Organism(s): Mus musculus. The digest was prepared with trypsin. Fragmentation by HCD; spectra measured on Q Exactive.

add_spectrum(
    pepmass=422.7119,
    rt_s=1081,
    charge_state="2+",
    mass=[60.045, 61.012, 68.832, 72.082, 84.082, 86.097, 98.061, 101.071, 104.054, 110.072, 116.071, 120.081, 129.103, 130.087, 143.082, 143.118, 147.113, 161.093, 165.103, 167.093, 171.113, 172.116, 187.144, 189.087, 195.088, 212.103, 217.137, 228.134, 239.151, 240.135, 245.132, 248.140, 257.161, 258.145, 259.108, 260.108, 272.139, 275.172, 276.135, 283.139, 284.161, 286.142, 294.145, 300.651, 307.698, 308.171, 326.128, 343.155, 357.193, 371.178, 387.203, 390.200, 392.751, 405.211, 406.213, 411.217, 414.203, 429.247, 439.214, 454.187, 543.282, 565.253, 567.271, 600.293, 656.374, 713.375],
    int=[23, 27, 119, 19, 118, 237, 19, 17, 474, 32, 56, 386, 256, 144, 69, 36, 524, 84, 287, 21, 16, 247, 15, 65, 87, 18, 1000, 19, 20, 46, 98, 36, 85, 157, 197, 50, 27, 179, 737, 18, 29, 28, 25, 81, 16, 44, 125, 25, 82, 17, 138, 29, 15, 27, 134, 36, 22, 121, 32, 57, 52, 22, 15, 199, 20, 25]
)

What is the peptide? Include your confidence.
MIGHMQK - 99%

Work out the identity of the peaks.
84.08 imm(K-NH3); 86.10 imm(L/I); 101.07 imm(Q); 104.05 imm(M); 110.07 imm(H); 129.10 y1-H2O; 130.09 y1-NH3; 143.12 internal-IG-CO; 147.11 y1; 167.09 internal-GH-CO; 171.11 internal-IG; 195.09 internal-GH; 217.14 a2; 245.13 b2; 257.16 y2-H2O; 258.15 y2-NH3; 260.11 internal-MQ; 272.14 y4^2; 275.17 y2; 300.65 y5^2; 308.17 internal-IGH; 326.13 internal-GHM; 357.19 y6^2; 406.21 y3; 411.22 a4; 414.20 precursor-NH3^2; 439.21 b4; 454.19 internal-GHMQ; 600.29 y5; 713.38 y6

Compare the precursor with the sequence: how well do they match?
Error -0.3 ppm vs. calculated m/z 422.7120.

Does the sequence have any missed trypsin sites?
None present.

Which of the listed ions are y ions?
y1, y2, y3, y4, y5 and y6.

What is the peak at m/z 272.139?
For m/z 272.139, the assignment is y4^2: the last 4 residues (HMQK), charge 2+.